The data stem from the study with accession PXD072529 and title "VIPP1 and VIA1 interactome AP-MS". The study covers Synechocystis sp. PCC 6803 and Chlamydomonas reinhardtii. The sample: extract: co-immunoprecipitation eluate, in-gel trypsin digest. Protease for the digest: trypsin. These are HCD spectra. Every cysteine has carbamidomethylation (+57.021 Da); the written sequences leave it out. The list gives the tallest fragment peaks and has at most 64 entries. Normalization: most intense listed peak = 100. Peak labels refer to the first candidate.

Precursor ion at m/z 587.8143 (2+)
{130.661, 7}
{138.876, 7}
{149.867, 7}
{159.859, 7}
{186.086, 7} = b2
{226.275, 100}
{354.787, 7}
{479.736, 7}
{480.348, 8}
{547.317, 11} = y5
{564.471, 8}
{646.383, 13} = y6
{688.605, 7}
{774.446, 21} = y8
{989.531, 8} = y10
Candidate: GQNTGAVTTLGR
Confidence: very likely, 90%
Mass error: +3.3 ppm | Backbone bonds with an ion: 4 of 11 | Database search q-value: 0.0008 | Organism: Chlamydomonas reinhardtii | Order not fixed by the main ion series: G1-Q2, N3-T4, G5-A6, T8-R12